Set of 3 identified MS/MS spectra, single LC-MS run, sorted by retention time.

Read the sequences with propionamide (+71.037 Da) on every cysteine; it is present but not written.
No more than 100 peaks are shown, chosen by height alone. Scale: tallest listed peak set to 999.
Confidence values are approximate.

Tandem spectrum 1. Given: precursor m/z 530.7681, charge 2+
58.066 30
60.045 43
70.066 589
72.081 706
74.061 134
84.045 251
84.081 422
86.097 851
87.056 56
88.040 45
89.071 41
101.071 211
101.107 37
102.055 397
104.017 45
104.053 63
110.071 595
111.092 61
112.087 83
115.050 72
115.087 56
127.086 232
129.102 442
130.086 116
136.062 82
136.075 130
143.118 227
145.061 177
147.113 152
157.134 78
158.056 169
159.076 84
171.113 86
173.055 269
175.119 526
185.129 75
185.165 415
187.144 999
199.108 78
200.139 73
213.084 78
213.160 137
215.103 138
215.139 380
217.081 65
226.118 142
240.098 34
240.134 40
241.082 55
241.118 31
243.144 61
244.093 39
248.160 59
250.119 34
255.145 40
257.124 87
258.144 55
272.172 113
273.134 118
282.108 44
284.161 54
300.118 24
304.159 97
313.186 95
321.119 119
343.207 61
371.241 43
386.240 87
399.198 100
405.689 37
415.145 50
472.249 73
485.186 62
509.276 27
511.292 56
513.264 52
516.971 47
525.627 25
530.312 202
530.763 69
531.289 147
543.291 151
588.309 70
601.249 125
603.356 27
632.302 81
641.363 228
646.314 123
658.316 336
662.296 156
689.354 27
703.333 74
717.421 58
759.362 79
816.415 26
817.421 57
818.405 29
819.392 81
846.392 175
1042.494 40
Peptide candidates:
  KNEKEQER | 0.90
Bonds covered: 4 of 7
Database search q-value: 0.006
Neutral mass: 1059.522 Da
Order not fixed by the main ion series: K1-N2, K4-Q6
Peak annotations: 175.119 [y1]; 84.081 [imm. K-NH3]; 102.055 [imm. E]; 84.045 [imm. E-H2O]; 101.071 [imm. Q]; 226.118 [b2-NH3]; 304.159 [y2]; 112.087 [imm. R-NH3]; 243.144 [b2]; 87.056 [imm. N]; 101.107 [a1]; 818.405 [y6]; 689.354 [y5]

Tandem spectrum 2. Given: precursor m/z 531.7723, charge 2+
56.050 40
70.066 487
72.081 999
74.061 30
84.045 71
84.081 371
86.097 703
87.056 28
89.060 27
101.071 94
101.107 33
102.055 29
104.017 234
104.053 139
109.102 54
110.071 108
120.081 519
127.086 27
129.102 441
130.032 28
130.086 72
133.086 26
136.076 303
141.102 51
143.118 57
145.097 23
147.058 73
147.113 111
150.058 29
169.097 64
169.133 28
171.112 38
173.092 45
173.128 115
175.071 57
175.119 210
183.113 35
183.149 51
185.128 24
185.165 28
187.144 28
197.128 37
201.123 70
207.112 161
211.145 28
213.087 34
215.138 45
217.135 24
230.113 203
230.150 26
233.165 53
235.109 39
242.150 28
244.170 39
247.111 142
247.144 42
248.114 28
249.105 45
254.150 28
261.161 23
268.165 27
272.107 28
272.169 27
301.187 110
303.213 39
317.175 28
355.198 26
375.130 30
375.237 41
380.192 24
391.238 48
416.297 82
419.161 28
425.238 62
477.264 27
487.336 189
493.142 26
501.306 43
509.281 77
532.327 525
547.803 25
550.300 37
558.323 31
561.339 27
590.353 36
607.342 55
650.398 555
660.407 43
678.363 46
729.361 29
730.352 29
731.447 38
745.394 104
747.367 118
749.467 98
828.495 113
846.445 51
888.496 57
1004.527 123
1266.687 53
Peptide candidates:
  CPLQDFLR | 0.95
Bonds covered: 5 of 7
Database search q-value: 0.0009
Neutral mass: 1061.530 Da
Order not fixed by the main ion series: D5-L7
Peak annotations: 86.097 [imm. L/I]; 120.081 [imm. F]; 70.066 [imm. P]; 175.119 [y1]; 101.071 [imm. Q]; 147.058 [a1]; 84.045 [imm. Q-NH3]; 888.496 [y7]; 678.363 [y5]; 550.300 [y4]; 272.107 [b2]

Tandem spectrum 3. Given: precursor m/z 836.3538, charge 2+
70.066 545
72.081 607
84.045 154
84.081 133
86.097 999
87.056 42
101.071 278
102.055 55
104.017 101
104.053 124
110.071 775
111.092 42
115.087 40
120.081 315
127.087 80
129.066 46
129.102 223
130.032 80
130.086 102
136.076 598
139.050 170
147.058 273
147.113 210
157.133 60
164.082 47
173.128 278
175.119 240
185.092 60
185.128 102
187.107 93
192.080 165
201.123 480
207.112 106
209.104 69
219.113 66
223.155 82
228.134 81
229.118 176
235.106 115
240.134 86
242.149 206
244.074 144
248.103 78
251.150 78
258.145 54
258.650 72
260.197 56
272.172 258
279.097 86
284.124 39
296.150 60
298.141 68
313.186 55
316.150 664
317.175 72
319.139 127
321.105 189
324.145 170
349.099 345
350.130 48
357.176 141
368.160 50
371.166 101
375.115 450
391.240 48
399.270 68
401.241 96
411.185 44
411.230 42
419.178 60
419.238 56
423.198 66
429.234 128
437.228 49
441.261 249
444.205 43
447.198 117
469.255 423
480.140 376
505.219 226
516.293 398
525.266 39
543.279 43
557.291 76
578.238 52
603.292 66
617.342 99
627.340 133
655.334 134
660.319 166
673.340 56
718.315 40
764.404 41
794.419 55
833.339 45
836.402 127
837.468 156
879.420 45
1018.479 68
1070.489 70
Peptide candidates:
  CCMLFVDDMAEPR | 0.99
Bonds covered: 7 of 12
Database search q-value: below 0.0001
Neutral mass: 1670.693 Da
Order not fixed by the main ion series: L4-V6, M9-E11
Peak annotations: 86.097 [imm. L/I]; 72.081 [imm. V]; 70.066 [imm. P]; 480.140 [b3]; 349.099 [b2]; 120.081 [imm. F]; 147.058 [a1]; 272.172 [y2]; 175.119 [y1]; 321.105 [a2]; 84.045 [imm. E-H2O]; 104.053 [imm. M]; 298.141 [int AEP]; 603.292 [y5]; 419.178 [int CML]; 102.055 [imm. E]; 833.339 [y7]; 718.315 [y6]
Another precursor seems to contribute: VTYHPDGPEGQAYDVDFTPPFR [z=3] - 201.123 [b2]; 419.238 [y3]; 516.293 [y4]; 617.342 [y5]; 764.404 [y6]

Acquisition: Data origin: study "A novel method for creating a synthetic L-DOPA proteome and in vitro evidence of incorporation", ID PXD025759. The sample was prepared from Homo sapiens. Recorded for this sample: strain: SH-SY5Y; material: cell lysate tryptic digest (pooled, untreated cells); treatment: none (unconverted control digest); dose: none. Proteins were cut into peptides with trypsin. Run on Q Exactive.